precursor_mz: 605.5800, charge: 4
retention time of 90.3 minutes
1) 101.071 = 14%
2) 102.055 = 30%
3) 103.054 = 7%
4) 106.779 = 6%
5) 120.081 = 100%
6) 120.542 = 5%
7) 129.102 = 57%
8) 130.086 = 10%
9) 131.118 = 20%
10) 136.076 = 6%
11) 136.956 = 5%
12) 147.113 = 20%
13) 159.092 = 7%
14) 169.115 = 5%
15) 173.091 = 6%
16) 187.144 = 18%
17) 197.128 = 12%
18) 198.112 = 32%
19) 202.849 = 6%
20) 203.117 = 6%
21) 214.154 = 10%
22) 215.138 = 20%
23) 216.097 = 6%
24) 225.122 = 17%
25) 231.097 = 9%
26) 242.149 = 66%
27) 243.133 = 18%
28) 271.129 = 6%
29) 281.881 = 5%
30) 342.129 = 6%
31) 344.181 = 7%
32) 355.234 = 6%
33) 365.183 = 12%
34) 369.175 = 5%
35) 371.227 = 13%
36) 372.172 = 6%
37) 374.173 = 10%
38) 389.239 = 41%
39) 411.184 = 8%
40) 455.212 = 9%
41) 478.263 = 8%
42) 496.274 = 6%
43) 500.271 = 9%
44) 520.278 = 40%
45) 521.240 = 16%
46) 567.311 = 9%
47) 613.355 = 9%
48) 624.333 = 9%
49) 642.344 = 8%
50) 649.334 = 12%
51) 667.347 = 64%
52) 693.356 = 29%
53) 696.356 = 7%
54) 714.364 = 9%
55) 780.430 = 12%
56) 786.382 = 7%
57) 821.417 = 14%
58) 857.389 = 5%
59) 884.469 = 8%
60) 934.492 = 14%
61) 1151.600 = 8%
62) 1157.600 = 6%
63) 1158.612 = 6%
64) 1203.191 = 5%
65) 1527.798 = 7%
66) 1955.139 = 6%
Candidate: LQLETEIEALKEELLFMK(glut)K
Posterior probability: 90%
Elemental formula: C110H183N23O35S; Calculated mass: 2418.2968 Da; Error: -2.4 ppm; Explained intensity: 65%; Backbone bonds with an ion: 9 of 18; From protein: Keratin, type I cytoskeletal 18 (Krt18, P05784); Protein's organism: Mus musculus; Residues the ladder does not order: L1-Q2, E4-E6, I7-K11, E12-L14
Peak identities: imm. F = 120.081, b2 = 242.149, y4 = 667.347, y1-18 = 129.102, y2 = 389.239, y3 = 520.278, imm. E = 102.055, int(LE-28) = 215.138, y1 = 147.113, int(LE) = 243.133, b2-17 = 225.122, int(FMK(glut)) = 521.240, imm. Q = 101.071, y2-18 = 371.227, y4-18 = 649.334, y5 = 780.430, a2 = 214.154, int(MK(glut)) = 374.173, y1-17 = 130.086, b6 = 714.364, int(LKEE) = 500.271, b5-18 = 567.311, int(ET) = 231.097, y8 = 1151.600, b6-18 = 696.356, int(LET) = 344.181, int(EIE) = 372.172, b3 = 355.234

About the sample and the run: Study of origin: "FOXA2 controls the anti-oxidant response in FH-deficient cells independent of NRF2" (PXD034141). Taxonomy: Mus musculus. Experimental condition: strain: Fh1fl/fl cell line; material: cells; genotype: wild type (Fh1 floxed); time: 48 hours culture; extract: RIME immunoprecipitation, on-bead tryptic digest. Protease used: trypsin. Instrument: Q Exactive HF (fragmentation by HCD).